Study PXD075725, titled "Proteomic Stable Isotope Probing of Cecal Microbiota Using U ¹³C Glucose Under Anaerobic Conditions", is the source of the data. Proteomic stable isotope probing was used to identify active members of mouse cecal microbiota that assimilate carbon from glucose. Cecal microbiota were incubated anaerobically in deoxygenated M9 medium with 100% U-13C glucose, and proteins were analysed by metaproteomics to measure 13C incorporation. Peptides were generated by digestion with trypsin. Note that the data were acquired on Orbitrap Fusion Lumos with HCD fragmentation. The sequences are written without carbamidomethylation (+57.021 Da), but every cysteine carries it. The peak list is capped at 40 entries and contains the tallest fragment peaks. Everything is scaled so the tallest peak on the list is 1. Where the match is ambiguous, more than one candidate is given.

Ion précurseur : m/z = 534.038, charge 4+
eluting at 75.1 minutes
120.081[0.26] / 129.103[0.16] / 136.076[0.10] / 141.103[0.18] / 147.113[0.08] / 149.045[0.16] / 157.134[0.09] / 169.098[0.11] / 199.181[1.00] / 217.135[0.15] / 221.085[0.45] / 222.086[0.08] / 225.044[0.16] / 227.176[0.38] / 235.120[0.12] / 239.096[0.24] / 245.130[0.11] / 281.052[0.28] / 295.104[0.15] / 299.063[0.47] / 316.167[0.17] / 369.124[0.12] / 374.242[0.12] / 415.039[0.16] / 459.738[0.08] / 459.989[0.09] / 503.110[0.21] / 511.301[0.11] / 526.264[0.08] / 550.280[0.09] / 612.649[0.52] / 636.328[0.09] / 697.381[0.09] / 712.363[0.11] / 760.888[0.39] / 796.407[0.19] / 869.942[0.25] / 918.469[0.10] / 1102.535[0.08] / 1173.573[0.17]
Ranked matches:
* LIAPFAPHIAEEFWHGLGK 99%
Molecular formula: C104H149N25O24 | Calculated monoisotopic mass: 2132.1207 Da | Explained intensity: 65% | Backbone bonds with an ion: 12 of 18 | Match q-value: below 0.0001 | Measured neutral mass: 2132.123 Da
Labelled peaks:
120.081[0.26] = imm(F) / 129.103[0.16] = y1-H2O / 136.076[0.10] = unassigned / 141.103[0.18] = internal AP-CO / 147.113[0.08] = y1 / 149.045[0.16] = unassigned / 157.134[0.09] = unassigned / 169.098[0.11] = internal AP / 199.181[1.00] = a2 / 217.135[0.15] = internal PF-CO / 221.085[0.45] = unassigned / 222.086[0.08] = unassigned / 225.044[0.16] = unassigned / 227.176[0.38] = b2 / 235.120[0.12] = internal PH / 239.096[0.24] = unassigned / 245.130[0.11] = internal PF / 281.052[0.28] = unassigned / 295.104[0.15] = unassigned / 299.063[0.47] = unassigned / 316.167[0.17] = internal APF / 369.124[0.12] = unassigned / 374.242[0.12] = y4 / 415.039[0.16] = unassigned / 459.738[0.08] = y16++++ / 459.989[0.09] = y16++++ 13C / 503.110[0.21] = unassigned / 511.301[0.11] = y5 / 526.264[0.08] = unassigned / 550.280[0.09] = internal PFAPH / 612.649[0.52] = y16+++ / 636.328[0.09] = y17+++ / 697.381[0.09] = y6 / 712.363[0.11] = y12++ / 760.888[0.39] = y13++ / 796.407[0.19] = y14++ / 869.942[0.25] = y15++ / 918.469[0.10] = y16++ / 1102.535[0.08] = y9 / 1173.573[0.17] = y10